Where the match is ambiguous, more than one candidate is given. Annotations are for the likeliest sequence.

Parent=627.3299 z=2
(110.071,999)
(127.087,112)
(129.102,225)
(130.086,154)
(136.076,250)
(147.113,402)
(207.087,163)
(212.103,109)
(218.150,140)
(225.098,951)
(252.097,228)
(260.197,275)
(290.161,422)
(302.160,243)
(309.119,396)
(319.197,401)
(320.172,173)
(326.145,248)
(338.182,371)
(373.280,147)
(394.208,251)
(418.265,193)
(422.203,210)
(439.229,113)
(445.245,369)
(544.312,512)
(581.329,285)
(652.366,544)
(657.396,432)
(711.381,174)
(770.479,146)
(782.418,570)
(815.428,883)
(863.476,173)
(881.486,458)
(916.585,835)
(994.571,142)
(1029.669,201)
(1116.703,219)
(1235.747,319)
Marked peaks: y1 at 147.11 | y2 at 218.15 | y3 at 319.20 | y4 at 418.27 | y5 at 581.33 | y6 at 652.37 | y7 at 815.43 | b2 at 212.10 | b4 at 326.15 | b5 at 439.23 | y1-H2O at 129.10 | y1-NH3 at 130.09 | b3-NH3 at 252.10 | b4-NH3 at 309.12 | b5-NH3 at 422.20 | a1 at 127.09 | imm Y at 136.08
Best match: [Delta:H(2)C(2)]-QGGGLYAYVTAK
ID confidence: likely
Other candidates: none in contention
Observed mass: 1252.645 Da

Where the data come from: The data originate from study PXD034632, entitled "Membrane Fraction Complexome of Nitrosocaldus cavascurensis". Source species: Candidatus Nitrosocaldus cavascurensis. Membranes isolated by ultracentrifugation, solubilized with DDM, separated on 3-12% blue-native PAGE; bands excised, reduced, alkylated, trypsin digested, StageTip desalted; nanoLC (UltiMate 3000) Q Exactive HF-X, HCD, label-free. Experimental condition: material: cell membrane fraction; medium: freshwater medium with 1 mM ammonium chloride and 1 mM pyruvate; setting: bioreactor batch culture at 68 °C, pH 7.0; extract: n-dodecyl-beta-D-maltoside solubilized membrane proteins, blue-native PAGE gel bands. The proteins had been digested by trypsin. Fragments with a clear isotope pattern were recalculated as singly charged ions.